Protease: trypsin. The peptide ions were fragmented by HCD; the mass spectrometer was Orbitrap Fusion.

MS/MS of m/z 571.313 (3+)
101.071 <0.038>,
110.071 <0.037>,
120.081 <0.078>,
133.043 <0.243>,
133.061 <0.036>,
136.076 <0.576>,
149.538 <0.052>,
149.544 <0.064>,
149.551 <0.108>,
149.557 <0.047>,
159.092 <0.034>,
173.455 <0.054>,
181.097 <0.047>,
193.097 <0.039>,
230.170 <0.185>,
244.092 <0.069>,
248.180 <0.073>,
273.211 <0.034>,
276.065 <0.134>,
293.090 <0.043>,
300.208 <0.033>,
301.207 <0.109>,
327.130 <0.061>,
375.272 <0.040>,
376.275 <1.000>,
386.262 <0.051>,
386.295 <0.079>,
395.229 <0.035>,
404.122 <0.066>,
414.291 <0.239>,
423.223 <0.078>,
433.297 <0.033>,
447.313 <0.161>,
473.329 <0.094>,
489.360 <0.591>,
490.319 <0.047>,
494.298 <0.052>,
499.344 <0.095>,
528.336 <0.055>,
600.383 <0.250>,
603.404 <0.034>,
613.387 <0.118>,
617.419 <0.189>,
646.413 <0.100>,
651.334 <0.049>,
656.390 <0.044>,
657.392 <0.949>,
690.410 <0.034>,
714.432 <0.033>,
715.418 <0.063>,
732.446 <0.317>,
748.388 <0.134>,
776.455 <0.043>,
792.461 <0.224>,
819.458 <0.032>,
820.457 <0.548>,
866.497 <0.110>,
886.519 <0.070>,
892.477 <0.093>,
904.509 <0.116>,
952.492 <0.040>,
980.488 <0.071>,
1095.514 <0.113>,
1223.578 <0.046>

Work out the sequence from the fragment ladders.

The 3+ precursor ion, m/z 571.313, has neutral mass 1710.917 Da.

Take water plus a proton (19.018) as the start and read the y series from the C-terminus:
y1 376.275: +357.257 = K(+229.16)
y2 489.360: +113.085 = L/I
y3 617.419: +128.059 = Q
y4 732.446: +115.027 = D
y5 892.477: +160.031 = C(+57.02)
Last y ion to whole peptide (MH+): 819.45 = a gap, not read here

b-ion series, N-terminus onward, starting at 1.007 (a proton):
b1 301.207: +300.200 = A with the terminal +229.16
b2 414.291: +113.084 = L/I
b4 657.392: +243.101 = tentatively D + Q, or E + N, or G + W, order unknown
b5 820.457: +163.065 = Y
b6 980.488: +160.031 = C(+57.02)
b7 1095.514: +115.026 = D
b8 1223.578: +128.064 = Q
What is left from the last b ion to MH+ less water: 470.34 = tentatively K(+229.16) + L/I, order unknown

Sequence with mass gaps: [+229.1629]-AL[243.101 Da]YC[+57.0215]DQLK[+229.1629]. I and L are not distinguished.

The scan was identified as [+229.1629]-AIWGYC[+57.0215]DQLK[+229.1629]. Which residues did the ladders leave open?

WG weighs 243.101, for the gap of 243.101.
The whole peptide comes to 1710.917 Da, against 1710.917 measured.

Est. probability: 0.99
Assigned peaks: y1 (376.275) | y2 (489.360) | y3 (617.419) | y4 (732.446) | y5 (892.477) | b1 (301.207) | b2 (414.291) | b4 (657.392) | b5 (820.457) | b6 (980.488) | b7 (1095.514) | b8 (1223.578) | y4-H2O (714.432) | y4-NH3 (715.418) | a1 (273.211) | a2 (386.295) | a5 (792.461) | a6 (952.492) | internal DQ (244.092) | internal C[+57.0215]D (276.065) | internal C[+57.0215]DQ (404.122) | Q immonium (101.071) | C(cam) immonium (133.043) | Y immonium (136.076) | W immonium (159.092) | tag ion (230.170)